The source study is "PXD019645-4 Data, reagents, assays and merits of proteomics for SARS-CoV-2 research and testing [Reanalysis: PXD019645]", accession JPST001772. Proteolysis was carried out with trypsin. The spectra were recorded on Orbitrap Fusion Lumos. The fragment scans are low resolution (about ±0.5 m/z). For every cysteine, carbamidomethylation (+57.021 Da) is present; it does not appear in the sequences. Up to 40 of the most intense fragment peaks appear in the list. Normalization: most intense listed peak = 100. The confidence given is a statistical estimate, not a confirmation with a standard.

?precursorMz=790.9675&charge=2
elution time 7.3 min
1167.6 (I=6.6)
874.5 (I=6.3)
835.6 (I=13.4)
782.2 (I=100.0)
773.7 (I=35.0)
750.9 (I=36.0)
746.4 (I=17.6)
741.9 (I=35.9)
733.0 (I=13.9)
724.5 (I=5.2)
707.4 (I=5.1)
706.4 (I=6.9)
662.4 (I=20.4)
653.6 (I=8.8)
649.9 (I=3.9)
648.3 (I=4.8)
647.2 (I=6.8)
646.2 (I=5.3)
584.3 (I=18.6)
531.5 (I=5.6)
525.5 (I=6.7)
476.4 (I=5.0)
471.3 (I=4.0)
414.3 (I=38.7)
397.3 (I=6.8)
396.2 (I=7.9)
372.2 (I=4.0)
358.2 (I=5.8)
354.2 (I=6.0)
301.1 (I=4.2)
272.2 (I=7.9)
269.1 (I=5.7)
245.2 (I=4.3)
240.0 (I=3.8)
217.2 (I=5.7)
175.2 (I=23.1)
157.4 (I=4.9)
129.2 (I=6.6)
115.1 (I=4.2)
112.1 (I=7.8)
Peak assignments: y1 175.2; b2-H2O 240.0; y3-NH3 372.2; b3-H2O 396.2; b3 414.3; y10 2+ 584.3; b11 2+ or y11-H2O 2+ 653.6; y11 2+ 662.4; y6 746.4; p-H2O 2+ 782.2; b7 835.6; y7 874.5; y10 1167.6
Matches:
1) QERPPVKPFILTR - 0.99
PTMs: none | Error: +0.4 ppm | Intensity explained: 52% | Neutral mass: 1579.920 Da